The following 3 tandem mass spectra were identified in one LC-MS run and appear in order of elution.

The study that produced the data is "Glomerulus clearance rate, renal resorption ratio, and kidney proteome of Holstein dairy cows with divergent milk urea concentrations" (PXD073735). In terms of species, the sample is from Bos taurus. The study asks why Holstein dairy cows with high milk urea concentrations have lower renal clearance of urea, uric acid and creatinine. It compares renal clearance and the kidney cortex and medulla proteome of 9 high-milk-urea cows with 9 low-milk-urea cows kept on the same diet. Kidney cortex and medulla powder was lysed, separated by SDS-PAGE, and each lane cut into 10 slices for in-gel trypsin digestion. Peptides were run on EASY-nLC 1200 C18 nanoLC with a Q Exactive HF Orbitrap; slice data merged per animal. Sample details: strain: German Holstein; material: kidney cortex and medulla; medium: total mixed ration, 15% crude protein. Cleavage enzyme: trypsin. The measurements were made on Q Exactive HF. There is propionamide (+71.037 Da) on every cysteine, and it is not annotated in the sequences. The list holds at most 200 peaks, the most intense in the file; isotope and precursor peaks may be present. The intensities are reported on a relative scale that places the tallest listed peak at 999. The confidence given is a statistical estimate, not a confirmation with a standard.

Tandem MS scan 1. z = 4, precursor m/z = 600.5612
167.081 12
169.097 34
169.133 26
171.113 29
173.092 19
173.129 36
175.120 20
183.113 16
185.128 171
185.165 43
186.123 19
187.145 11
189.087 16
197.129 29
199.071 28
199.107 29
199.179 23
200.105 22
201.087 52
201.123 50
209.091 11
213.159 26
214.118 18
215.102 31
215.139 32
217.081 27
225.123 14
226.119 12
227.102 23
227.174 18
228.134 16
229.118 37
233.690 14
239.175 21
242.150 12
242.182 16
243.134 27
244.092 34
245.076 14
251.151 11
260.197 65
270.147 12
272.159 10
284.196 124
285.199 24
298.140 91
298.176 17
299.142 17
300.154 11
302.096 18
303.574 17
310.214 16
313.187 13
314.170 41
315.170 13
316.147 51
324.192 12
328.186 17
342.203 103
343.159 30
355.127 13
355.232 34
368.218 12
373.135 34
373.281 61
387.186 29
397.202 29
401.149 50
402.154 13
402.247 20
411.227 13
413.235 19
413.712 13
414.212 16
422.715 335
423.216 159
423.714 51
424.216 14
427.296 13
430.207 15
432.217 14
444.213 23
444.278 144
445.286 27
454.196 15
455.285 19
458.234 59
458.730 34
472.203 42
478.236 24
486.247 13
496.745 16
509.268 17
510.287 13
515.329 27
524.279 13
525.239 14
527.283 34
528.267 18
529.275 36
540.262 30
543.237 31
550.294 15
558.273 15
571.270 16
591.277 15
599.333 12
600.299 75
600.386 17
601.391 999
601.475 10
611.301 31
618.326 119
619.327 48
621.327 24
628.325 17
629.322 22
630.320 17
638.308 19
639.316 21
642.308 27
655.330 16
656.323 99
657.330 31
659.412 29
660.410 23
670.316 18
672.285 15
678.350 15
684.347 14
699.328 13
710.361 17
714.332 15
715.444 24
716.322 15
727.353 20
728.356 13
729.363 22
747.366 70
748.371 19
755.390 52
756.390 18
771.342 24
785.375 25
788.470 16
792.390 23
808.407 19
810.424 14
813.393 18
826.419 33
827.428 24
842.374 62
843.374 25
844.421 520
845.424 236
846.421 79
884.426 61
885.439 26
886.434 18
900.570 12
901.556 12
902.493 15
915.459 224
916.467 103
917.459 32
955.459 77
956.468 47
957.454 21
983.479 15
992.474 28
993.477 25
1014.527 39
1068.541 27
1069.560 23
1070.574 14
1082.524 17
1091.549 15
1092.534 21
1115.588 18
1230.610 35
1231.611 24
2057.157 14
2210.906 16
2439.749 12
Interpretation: AIVAGDEVAEIVDTVAPECPSLK via the M+2 peak
Confidence: 99%
Modifications: only the fixed ones; Chemical formula: C104H173N25O37S; Calculated monoisotopic mass: 2396.2145 Da; Intensity explained: 60%; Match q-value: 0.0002
Fragment ions: 169.097 int(AP), 171.113 int(VA), 173.092 int(AE-CO), 173.129 int(TV-CO), 183.113 int(TV-H2O), 185.128 b2, 185.165 int(IV-CO), 189.087 int(DT-CO), 199.071 int(DT-H2O), 199.107 int(PE-CO), 201.087 int(AE), 201.123 int(TV), 209.091 int(PE-H2O), 213.159 int(IV), 215.102 int(VD), 215.139 int(EI-CO), 217.081 int(DT), 225.123 int(EI-H2O), 227.102 int(PE), 228.134 int(VAG), 229.118 int(EV), 243.134 int(EI), 244.092 int(AGD), 245.076 int(DE), 260.197 y2, 272.159 int(TVA), 284.196 b3, 285.199 b3 isotope, 298.140 int(APE), 298.176 int(PSL), 299.142 int(APE) isotope, 300.154 int(EVA), 302.096 int(GDE), 314.170 int(AEI), 315.170 int(AEI) isotope, 316.147 int(VDT), 324.192 int(EIV-H2O), 328.186 int(IVD), 342.203 int(EIV), 343.159 int(VAGD), 355.232 b4, 373.135 int(AGDE), 387.186 int(DTVA), 401.149 int(PEC), 402.154 int(PEC) isotope, 413.235 int(VAEI), 413.712 y7-H2O^2, 414.212 y7-H2O^2 isotope, 422.715 y7^2, 423.216 y7^2 isotope, 423.714 y7^2 2nd isotope, 424.216 y7^2 3rd isotope, 444.278 y4, 445.286 y4 isotope, 458.234 y8^2, 509.268 b6-H2O, 527.283 b6, 618.326 y5, 619.327 y5 isotope, 628.325 a7, 638.308 b7-H2O, 639.316 b7-H2O isotope, 656.323 b7, 657.330 b7 isotope, 729.363 y6-H2O, 747.366 y6, 748.371 y6 isotope, 755.390 b8, 756.390 b8 isotope, 826.419 b9, 827.428 b9 isotope, 844.421 y7, 845.424 y7 isotope, 846.421 y7 2nd isotope, 915.459 y8, 916.467 y8 isotope, 955.459 b10, 956.468 b10 isotope, 1014.527 y9, 1068.541 b11, 1115.588 y10, 1230.610 y11, 1231.611 y11 isotope

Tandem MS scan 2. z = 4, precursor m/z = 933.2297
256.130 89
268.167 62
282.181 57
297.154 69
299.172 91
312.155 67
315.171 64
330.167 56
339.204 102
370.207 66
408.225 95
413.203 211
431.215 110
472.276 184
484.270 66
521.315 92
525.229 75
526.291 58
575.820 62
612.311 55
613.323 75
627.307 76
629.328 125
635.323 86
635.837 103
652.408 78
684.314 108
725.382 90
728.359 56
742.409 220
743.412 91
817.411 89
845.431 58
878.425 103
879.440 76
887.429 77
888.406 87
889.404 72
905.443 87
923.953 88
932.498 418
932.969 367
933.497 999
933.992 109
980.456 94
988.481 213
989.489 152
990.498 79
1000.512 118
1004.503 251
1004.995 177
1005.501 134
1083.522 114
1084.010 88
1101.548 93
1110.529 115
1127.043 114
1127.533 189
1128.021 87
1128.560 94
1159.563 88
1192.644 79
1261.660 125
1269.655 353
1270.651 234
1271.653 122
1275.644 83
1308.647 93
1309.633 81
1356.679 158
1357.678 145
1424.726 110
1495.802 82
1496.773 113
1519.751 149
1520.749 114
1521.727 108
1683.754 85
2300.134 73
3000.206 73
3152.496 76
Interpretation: NVTASGVIPQISLIMGPCAGGAVYSPALTDFTFMVK via the M+3 peak
Confidence: 90%
Modifications: only the fixed ones; Chemical formula: C168H268N40O49S3; Calculated monoisotopic mass: 3725.8871 Da; Intensity explained: 30%; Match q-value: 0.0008; Protein's organism: Bos taurus
Fragment ions: 256.130 int(SPA), 282.181 int(PAL), 297.154 b3-H2O, 312.155 int(LTD-H2O), 315.171 b3, 330.167 int(LTD), 339.204 int(IPQ), 629.328 b7, 635.323 y11^2, 725.382 b8-NH3, 742.409 b8, 743.412 b8 isotope, 845.431 y15^2, 887.429 y7, 988.481 y8, 989.489 y8 isotope, 990.498 y8 2nd isotope, 1101.548 y9, 1269.655 y11, 1270.651 y11 isotope, 1271.653 y11 2nd isotope, 1356.679 y12, 1357.678 y12 isotope, 1519.751 y13, 1520.749 y13 isotope

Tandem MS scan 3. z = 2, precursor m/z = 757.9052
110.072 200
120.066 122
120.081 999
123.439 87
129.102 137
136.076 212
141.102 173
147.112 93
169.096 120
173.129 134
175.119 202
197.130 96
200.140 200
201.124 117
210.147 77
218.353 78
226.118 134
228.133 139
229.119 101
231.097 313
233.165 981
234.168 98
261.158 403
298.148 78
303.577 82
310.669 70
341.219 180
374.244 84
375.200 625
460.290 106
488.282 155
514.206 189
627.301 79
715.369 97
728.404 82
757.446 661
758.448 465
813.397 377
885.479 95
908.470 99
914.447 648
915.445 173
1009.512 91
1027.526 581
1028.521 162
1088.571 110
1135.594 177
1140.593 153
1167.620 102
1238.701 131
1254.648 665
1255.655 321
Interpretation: FINLLTSVLGSVET + a sodium ion in place of a proton (+21.982 Da) (site open)
Confidence: 90%
Protein's organism: Bos taurus
Fragment ions: 120.066 y1, 120.081 immonium F, 200.140 int(IN-CO), 228.133 int(IN), 233.165 a2, 234.168 a2 isotope, 261.158 b2, 341.219 int(INL), 375.200 b3, 460.290 a4, 488.282 b4, 514.206 y5, 627.301 y6, 813.397 y8, 914.447 y9, 915.445 y9 isotope, 1009.512 y10-H2O, 1027.526 y10, 1028.521 y10 isotope, 1140.593 y11, 1254.648 y12, 1255.655 y12 isotope